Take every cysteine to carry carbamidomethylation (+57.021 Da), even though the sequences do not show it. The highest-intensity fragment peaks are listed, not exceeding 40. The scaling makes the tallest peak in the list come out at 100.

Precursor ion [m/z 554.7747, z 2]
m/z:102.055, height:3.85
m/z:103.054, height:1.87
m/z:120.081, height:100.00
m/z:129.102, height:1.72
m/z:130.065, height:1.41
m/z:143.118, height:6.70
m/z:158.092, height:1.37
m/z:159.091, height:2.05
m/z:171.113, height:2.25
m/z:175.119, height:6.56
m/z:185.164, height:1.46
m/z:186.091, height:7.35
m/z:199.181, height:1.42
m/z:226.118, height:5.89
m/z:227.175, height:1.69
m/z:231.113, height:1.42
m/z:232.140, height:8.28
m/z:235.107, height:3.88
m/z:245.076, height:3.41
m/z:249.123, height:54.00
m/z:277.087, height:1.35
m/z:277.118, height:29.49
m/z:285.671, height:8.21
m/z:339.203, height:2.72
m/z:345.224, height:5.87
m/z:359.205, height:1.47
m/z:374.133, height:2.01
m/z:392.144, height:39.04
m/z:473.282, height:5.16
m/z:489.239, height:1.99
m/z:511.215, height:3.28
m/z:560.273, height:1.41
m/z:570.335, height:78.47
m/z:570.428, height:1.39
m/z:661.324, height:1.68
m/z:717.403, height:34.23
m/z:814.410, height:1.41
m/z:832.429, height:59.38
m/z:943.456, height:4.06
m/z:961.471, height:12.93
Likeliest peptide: FEDFPQLGR - very strong
Modifications: none | Calculated mass: 1107.5349 Da | Precursor error: -0.1 ppm | Cleavages seen: 8 of 8 | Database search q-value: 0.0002
Matched peaks: imm(F) 120.081, y5 570.335, y7 832.429, a2 249.123, b3 392.144, y6 717.403, b2 277.118, y8 961.471, y2 232.140, y5++ 285.671, int. LG-CO 143.118, y1 175.119, int. PQ 226.118, y3 345.224, y4 473.282, y8-H2O 943.456, imm(E) 102.055, int. ED 245.076, int. PQL 339.203, int. LG 171.113, b3-H2O 374.133, y6++ 359.205, y1-NH3 158.092

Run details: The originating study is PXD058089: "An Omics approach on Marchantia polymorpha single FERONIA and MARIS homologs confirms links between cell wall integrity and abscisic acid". The sample was sourced from Marchantia polymorpha. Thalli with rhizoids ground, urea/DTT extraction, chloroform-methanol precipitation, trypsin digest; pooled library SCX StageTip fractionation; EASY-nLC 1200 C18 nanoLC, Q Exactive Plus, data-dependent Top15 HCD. The sample: run type: fraction series; material: thallus with rhizoids; pooled conditions: Tak-1, Tak-2, Mpfer-1, Mpmri-1; extract: strong cation exchange fractionation; fraction: SCX fraction 6. Enzyme used for proteolysis: trypsin. The instrument in this experiment was Q Exactive Plus; ions were fragmented by HCD.